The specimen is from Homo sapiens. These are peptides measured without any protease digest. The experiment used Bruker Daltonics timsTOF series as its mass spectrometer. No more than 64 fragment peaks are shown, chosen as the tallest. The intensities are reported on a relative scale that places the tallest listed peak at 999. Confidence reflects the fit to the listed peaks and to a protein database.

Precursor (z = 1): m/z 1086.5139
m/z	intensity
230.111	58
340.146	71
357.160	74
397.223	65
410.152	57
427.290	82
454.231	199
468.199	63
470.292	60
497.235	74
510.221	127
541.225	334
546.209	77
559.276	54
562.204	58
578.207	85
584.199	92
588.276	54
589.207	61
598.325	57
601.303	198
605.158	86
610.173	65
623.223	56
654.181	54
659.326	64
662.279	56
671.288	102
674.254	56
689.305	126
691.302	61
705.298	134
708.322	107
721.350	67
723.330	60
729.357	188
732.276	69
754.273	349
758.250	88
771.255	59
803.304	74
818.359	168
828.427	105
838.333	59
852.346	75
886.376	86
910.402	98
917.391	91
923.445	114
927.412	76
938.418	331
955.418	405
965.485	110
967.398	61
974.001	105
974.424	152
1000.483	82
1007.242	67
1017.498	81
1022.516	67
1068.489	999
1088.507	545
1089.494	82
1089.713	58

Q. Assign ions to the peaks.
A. 454.231 [y4]; 601.303 [y5 +F]; 729.357 [y6 +Q]; 828.427 [y7 +V]; 818.359 [b7]; 955.418 [b8 +H]; 468.199 [b4-H2O]; 927.412 [a8]; 1068.489 [parent-H2O]

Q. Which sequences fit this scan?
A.
1) EEVQFGQHL (firm, 99%)